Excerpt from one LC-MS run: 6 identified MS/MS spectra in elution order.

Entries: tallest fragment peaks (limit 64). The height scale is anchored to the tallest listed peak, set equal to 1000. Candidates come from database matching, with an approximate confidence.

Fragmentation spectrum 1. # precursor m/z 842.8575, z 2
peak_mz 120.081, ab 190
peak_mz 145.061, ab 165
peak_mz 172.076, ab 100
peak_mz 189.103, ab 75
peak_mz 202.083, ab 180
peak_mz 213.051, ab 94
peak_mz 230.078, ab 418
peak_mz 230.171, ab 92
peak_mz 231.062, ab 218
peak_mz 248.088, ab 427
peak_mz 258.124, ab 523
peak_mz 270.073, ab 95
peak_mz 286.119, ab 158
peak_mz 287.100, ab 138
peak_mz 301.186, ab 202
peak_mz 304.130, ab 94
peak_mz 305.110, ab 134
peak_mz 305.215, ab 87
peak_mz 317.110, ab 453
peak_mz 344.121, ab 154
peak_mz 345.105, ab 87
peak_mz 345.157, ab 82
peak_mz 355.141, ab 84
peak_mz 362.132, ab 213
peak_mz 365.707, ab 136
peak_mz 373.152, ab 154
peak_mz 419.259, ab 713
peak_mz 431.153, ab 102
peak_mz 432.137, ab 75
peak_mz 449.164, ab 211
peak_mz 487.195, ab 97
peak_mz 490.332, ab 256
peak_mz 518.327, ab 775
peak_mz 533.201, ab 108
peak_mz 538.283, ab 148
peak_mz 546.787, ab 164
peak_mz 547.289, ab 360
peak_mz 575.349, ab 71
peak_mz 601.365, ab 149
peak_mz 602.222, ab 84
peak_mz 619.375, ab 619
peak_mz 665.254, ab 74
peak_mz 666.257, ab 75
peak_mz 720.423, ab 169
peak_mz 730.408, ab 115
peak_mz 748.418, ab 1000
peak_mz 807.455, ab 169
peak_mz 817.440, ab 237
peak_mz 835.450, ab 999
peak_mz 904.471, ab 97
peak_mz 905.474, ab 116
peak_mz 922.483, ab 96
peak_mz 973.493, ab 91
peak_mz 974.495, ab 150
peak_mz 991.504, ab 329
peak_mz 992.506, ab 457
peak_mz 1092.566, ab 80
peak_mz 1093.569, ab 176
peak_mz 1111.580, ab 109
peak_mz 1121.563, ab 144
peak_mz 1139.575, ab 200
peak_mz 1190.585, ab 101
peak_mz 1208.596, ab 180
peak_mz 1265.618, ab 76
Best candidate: (tmtpro)-NVTESSS(ph)FSGGDN, probability 0.95
Monoisotopic mass: 1683.6950 Da
Assigned peaks:
- y2, 248.09
- y3, 305.11
- y4, 362.13
- y5, 449.16
- b1, 419.26
- b2, 518.33
- b3, 619.38
- b4, 748.42
- b5, 835.45
- b6, 922.48
- y2-H2O, 230.08
- y2-NH3, 231.06
- y3-H2O, 287.10
- y4-H2O, 344.12
- y4-NH3, 345.11
- y5-H2O, 431.15
- y5-NH3, 432.14
- y7-H3PO4, 665.25
- b3-H2O, 601.37
- b4-H2O, 730.41
- b5-H2O, 817.44
- b6-H2O, 904.47
- b7-H3PO4, 991.50
- a2, 490.33
- a4, 720.42
- a5, 807.46
- int. SG, 145.06
- int. SGG, 202.08
- int. SGGD, 317.11
- immonium F, 120.08
- intact tag, 305.22

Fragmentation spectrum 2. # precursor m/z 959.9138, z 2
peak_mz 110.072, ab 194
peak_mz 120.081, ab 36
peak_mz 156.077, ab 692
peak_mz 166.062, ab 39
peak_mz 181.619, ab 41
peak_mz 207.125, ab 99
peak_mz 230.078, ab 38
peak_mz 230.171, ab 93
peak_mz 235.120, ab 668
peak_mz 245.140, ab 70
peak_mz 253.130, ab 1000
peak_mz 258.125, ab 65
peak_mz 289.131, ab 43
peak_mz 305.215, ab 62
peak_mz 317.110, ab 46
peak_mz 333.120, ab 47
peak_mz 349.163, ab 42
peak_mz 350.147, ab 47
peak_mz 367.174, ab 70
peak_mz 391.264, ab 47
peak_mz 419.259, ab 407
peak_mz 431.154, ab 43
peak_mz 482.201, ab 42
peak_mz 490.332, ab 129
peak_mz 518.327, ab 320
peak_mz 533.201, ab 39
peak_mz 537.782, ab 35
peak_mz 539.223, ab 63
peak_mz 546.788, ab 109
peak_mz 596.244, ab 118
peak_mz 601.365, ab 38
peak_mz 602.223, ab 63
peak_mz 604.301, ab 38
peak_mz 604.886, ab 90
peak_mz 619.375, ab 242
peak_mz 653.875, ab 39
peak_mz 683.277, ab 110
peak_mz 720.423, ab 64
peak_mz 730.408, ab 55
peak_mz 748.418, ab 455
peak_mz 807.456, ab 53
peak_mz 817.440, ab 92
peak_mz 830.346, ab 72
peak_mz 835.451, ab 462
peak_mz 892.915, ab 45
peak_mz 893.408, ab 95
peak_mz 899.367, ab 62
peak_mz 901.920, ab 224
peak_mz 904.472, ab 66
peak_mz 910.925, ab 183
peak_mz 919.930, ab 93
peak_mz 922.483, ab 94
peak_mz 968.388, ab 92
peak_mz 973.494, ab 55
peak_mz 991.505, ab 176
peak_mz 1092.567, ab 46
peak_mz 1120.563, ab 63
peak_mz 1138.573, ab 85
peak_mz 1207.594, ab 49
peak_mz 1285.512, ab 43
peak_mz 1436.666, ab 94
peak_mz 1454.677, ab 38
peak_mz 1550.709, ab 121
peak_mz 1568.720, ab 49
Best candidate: (tmtpro)-NVTESSS(ph)FSGGDNPH, probability 0.98
Monoisotopic mass: 1917.8067 Da
Assigned peaks:
- y1, 156.08
- y2, 253.13
- y3, 367.17
- y4, 482.20
- y5, 539.22
- y6, 596.24
- y7, 683.28
- y8, 830.35
- b1, 419.26
- b2, 518.33
- b3, 619.38
- b4, 748.42
- b5, 835.45
- b6, 922.48
- y2-H2O, 235.12
- y3-H2O, 349.16
- y3-NH3, 350.15
- y9-H3PO4, 899.37
- b3-H2O, 601.37
- b4-H2O, 730.41
- b5-H2O, 817.44
- b6-H2O, 904.47
- b7-H3PO4, 991.51
- b8-H3PO4, 1138.57
- b12-H3PO4, 1454.68
- b13-H3PO4, 1568.72
- a1, 391.26
- a2, 490.33
- a4, 720.42
- a5, 807.46
- prec-H3PO4++, 910.93
- int. DN, 230.08
- int. SGGD, 317.11
- immonium H, 110.07
- immonium F, 120.08
- intact tag, 305.22

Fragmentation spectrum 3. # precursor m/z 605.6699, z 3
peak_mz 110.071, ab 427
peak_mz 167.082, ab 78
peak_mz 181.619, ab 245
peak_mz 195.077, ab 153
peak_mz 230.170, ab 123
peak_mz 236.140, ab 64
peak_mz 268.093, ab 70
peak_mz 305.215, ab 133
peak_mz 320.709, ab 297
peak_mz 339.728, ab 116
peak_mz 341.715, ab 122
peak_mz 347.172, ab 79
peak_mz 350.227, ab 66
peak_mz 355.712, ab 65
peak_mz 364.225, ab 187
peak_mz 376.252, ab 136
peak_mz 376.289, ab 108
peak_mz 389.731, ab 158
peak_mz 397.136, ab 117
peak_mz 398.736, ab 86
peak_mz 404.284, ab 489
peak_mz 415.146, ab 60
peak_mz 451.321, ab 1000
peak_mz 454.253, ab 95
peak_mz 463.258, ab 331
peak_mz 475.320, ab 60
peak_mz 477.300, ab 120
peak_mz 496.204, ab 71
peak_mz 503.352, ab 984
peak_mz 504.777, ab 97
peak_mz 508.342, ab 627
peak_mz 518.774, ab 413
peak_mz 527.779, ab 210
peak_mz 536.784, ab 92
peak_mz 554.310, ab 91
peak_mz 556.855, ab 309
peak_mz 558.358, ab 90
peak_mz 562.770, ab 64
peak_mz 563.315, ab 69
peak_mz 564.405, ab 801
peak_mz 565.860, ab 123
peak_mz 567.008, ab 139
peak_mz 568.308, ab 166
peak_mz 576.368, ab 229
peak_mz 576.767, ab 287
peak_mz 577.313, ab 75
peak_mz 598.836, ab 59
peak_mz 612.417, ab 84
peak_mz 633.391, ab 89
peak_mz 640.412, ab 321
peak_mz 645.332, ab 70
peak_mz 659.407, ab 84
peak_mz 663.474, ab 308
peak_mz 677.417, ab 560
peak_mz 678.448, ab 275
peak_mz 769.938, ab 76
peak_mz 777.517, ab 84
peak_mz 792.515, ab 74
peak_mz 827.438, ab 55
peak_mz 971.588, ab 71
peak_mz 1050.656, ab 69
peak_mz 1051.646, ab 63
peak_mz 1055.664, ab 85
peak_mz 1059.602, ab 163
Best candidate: (tmtpro)-VVHSS(ph)EEVIK(tmtpro), probability 0.85; else (tmtpro)-VVHS(ph)SEEVIK(tmtpro), probability 0.15
Monoisotopic mass: 1813.9836 Da
Assigned peaks for the leading candidate:
- y1, 451.32
- y2, 564.41
- y3, 663.47
- y4, 792.52
- b1, 404.28
- b2, 503.35
- b3, 640.41
- b3++, 320.71
- b4++, 364.23
- b7++, 576.77
- b5-H3PO4++, 398.74
- b6-H3PO4++, 463.26
- b7-H3PO4++, 527.78
- b8-H3PO4++, 577.31
- a1, 376.29
- a3, 612.42
- immonium H, 110.07
- intact tag, 305.22

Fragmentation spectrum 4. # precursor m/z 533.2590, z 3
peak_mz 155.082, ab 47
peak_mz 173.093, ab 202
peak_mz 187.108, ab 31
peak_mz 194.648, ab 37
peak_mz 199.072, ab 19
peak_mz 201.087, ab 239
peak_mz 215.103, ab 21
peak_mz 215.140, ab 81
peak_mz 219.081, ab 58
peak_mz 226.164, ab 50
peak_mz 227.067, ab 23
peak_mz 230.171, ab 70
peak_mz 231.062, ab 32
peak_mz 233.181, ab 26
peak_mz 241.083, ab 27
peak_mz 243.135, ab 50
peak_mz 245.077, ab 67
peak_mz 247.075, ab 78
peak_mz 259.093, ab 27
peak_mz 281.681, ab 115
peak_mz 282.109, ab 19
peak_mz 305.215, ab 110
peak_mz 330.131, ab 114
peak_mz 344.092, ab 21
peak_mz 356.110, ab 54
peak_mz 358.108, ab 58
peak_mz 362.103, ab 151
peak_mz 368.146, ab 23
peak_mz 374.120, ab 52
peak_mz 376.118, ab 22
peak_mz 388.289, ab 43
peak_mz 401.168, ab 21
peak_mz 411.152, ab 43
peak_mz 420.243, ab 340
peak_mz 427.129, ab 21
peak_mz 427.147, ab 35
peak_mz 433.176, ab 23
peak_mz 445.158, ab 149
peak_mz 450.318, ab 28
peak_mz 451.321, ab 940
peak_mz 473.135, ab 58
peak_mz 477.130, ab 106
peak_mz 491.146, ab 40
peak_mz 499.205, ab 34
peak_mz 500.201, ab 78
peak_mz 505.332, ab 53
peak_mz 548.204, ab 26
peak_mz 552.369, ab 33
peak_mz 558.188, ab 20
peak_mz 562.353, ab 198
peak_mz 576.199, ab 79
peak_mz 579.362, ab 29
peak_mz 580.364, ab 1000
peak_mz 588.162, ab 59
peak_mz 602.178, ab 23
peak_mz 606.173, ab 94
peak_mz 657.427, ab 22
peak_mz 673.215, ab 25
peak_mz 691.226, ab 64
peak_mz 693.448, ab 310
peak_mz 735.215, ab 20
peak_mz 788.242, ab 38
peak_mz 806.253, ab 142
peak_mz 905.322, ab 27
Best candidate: AEEDMDDVLEK(tmtpro), probability 0.99
Monoisotopic mass: 1596.7514 Da
Assigned peaks:
- y1, 451.32
- y1++, 226.16
- y2, 580.36
- y3, 693.45
- b2, 201.09
- b3, 330.13
- b4, 445.16
- b5, 576.20
- b6, 691.23
- b7, 806.25
- b8, 905.32
- y2-H2O, 562.35
- y2-H2O++, 281.68
- b4-H2O, 427.15
- b5-H2O, 558.19
- b6-H2O, 673.22
- b7-H2O, 788.24
- a2, 173.09
- a5, 548.20
- int. DV-CO, 187.11
- int. DV, 215.10
- int. LE-CO, 215.14
- int. DM-CO, 219.08
- int. ED-H2O, 227.07
- int. DD, 231.06
- int. EE-H2O, 241.08
- int. LE, 243.14
- int. ED, 245.08
- int. DM, 247.08
- int. EE, 259.09
- int. EED-H2O, 356.11
- int. EDM-H2O, 358.11
- int. DMD, 362.10
- int. EED, 374.12
- int. EDM, 376.12
- int. DMDD, 477.13
- int. EDMD, 491.15
- intact tag, 305.22

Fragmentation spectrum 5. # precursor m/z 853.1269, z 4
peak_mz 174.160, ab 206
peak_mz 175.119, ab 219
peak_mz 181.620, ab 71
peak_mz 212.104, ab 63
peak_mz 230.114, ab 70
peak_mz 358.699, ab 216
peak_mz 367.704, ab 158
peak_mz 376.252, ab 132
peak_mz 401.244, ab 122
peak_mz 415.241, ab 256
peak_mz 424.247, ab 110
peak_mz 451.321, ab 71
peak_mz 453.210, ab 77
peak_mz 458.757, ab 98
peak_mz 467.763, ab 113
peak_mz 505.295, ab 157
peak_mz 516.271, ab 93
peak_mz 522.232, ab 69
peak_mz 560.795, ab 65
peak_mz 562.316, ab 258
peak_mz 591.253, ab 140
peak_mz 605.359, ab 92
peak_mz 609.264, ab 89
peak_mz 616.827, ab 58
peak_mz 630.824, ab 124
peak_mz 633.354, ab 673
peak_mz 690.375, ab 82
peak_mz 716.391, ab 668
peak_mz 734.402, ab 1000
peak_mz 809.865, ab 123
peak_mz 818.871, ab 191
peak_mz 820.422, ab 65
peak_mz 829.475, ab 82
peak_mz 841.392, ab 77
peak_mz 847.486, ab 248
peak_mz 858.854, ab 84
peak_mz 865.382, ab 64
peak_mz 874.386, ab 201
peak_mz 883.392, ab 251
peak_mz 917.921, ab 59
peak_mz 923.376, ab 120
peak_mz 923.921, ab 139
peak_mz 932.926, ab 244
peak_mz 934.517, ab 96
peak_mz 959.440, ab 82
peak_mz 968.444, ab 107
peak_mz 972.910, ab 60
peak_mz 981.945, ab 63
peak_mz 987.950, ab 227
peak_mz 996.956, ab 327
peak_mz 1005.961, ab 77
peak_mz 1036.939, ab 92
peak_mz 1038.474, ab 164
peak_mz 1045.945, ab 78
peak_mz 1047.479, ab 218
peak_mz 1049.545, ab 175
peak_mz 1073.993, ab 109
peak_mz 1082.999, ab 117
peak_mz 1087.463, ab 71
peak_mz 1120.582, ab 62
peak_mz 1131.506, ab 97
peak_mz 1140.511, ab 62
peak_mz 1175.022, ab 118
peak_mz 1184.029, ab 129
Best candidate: (tmtpro)-AEGATLSN(deam)ATGAVESTSQAGDRGS(ph)VS(ph)SYDR, probability 0.90
Monoisotopic mass: 3408.4680 Da
Assigned peaks:
- y1, 175.12
- y3, 453.21
- b1, 376.25
- b2, 505.30
- b3, 562.32
- b4, 633.35
- b5, 734.40
- b6, 847.49
- b7, 934.52
- b8, 1049.55
- b9, 1120.58
- y4-H2O, 522.23
- y5-H3PO4, 609.26
- y20-H3PO4++, 1045.95
- b5-H2O, 716.39
- b6-H2O, 829.48
- a4, 605.36
- int. GAT-H2O, 212.10
- int. GAT, 230.11

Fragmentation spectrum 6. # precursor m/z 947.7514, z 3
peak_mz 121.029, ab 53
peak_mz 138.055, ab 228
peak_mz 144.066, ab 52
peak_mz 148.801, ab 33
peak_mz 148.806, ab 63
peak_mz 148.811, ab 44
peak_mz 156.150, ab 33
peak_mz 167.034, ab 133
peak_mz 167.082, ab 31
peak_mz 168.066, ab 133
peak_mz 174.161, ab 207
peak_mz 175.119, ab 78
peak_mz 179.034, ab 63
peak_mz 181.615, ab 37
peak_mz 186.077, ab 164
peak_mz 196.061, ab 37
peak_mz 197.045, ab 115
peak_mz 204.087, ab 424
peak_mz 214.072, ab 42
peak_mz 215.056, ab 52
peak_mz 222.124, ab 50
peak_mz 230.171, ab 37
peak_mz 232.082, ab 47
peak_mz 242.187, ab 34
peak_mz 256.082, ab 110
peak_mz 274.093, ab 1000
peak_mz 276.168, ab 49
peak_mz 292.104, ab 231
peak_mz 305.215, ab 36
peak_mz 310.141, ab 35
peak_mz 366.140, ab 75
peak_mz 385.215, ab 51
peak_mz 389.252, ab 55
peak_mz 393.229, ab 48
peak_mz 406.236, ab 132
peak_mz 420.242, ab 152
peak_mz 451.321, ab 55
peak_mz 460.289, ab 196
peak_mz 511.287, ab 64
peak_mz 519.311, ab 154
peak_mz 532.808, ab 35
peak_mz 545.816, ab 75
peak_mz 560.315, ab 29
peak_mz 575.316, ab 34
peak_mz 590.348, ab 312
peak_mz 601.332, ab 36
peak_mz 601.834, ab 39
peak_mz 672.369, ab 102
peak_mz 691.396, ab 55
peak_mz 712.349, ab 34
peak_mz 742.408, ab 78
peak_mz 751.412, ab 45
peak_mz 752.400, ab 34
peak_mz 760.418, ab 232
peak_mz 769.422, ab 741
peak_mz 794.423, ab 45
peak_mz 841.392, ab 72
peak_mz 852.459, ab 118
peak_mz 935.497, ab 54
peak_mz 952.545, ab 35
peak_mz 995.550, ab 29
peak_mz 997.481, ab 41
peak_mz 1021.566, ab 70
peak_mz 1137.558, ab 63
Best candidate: (tmtpro)-DVATS(ph)PIS(ph)PTENNTT(ph)PPDALTR, probability 0.85
Monoisotopic mass: 2840.2244 Da
Assigned peaks:
- y1, 175.12
- y2, 276.17
- y3, 389.25
- y4, 460.29
- y5, 575.32
- y6, 672.37
- y7, 769.42
- y7++, 385.22
- b1, 420.24
- b2, 519.31
- b3, 590.35
- b4, 691.40
- y7-H2O, 751.41
- y7-NH3, 752.40
- y8-H3PO4, 852.46
- b5-H3PO4, 760.42
- b8-H3PO4, 1137.56
- int. PPD, 310.14
- intact tag, 305.22

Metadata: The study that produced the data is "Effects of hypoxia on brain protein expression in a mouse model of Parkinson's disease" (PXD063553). Sample: Mus musculus. The study tests whether chronic continuous hypoxia (11% oxygen) prevents neurodegeneration in a mouse Parkinson's disease model made by intrastriatal injection of alpha-synuclein preformed fibrils, with alpha-synuclein monomer as the control. Substantia nigra proteomes and phosphoproteomes from four groups (monomer or fibril injection, each under normoxia or hypoxia) were quantified by TMTpro multiplexing. Sample conditions: strain: C57BL/6J; material: substantia nigra; extract: phosphopeptide enrichment (Fe-NTA); method: TMTpro multiplex, Orbitrap LC-MS/MS; mixed conditions: alpha-synuclein monomer or preformed fibril injection, normoxia (21% oxygen) or hypoxia (11% oxygen). Protease used: trypsin. How were the ions fragmented? By HCD.